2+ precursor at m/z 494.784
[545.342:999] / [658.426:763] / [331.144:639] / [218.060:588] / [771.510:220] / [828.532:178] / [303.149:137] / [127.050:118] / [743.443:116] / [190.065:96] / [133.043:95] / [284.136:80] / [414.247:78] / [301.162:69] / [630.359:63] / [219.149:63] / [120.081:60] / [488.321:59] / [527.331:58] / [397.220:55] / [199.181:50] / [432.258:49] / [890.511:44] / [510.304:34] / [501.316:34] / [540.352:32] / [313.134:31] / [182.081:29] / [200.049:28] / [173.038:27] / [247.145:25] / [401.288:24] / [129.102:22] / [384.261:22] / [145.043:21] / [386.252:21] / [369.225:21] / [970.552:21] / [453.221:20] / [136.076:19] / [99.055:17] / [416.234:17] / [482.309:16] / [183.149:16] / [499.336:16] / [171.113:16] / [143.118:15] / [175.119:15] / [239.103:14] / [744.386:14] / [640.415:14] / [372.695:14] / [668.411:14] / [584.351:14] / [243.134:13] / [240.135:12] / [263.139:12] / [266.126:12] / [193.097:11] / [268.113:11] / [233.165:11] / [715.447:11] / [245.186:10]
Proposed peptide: C(+57.02)GLIGSRIL (firm)
Mods: carbamidomethylation on C1
Matched intensity: 77%
Residues whose order the peaks leave open: none
Identified fragments: y2 +IL = 245.186, y3 +R = 401.288, y4 +S = 488.321, y5 +G = 545.342, y6 +I = 658.426, y7 +L = 771.510, y8 +G = 828.532, b2 +C(+57.02)G = 218.060, b3 +L = 331.144, b7 = 744.386, b7++ = 372.695, y3-NH3 = 384.261, y5-H2O = 527.331, y6-H2O = 640.415, b2-H2O = 200.049, b3-H2O = 313.134, a1 = 133.043, a2 = 190.065, a3 = 303.149, internal GL-CO = 143.118, internal GL = 171.113, internal GSR = 301.162, internal IGSR = 414.247

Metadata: The sample was taken from Caenorhabditis elegans. Recorded for this sample: strain: syp-4::ha(ie29); gfp::cosa-1(meIs8); genotype: HA-tagged SYP-4, GFP-tagged COSA-1; material: meiotic nuclei from germline; time: young adult (48 hours after L1); medium: peptone-enriched nematode growth medium with E. coli OP50; treatment: bait: anti-HA antibody (SYP-4::HA); extract: anti-HA immunoprecipitation, in-gel digestion. Protease: chymotrypsin.